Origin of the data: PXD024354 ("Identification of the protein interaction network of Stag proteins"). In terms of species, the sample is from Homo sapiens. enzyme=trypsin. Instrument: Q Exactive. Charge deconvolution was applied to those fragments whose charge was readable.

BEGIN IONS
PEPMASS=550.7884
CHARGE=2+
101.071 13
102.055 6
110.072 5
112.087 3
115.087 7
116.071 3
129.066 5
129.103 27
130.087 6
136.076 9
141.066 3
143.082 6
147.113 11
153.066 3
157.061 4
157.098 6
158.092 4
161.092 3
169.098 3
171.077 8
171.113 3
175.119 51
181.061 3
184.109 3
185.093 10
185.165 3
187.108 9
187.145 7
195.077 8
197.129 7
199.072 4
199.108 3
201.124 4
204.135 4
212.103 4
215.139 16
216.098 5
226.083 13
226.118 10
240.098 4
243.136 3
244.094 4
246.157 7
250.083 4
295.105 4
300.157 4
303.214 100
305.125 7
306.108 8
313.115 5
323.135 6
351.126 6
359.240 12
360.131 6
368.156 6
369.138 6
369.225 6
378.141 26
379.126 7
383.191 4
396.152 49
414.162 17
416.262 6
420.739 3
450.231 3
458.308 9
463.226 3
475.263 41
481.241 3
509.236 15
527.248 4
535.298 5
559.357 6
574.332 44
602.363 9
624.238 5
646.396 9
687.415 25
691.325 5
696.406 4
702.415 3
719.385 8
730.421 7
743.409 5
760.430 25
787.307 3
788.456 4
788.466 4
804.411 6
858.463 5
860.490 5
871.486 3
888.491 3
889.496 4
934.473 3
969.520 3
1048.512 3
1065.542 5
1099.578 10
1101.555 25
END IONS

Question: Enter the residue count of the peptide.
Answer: The peptide is 10 residues long.

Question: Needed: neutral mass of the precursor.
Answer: Mass (neutral) 1099.562 Da, computed as (m/z − 1.00728) × 2.

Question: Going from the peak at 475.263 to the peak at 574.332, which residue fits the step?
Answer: Observed difference: 99.069. Matching residue: valine (V). Residue mass: 99.068.

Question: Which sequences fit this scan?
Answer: [Gln->pyro-Glu]-QNSTLVGDKR
P(correct): 0.99

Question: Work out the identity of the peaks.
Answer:
303.214: y2
175.119: y1
396.152: b4-H2O
574.332: y5
475.263: y4
129.103: int. VG-CO
687.415: y6
414.162: b4
215.139: int. TL
509.236: b5-H2O
101.071: imm. Q
226.083: b2
187.145: int. TL-CO
197.129: int. TL-H2O
157.098: int. VG
313.115: b3
858.463: y8-NH3
527.248: b5
158.092: y1-NH3
788.466: y7
295.105: b3-H2O
112.087: imm. R-NH3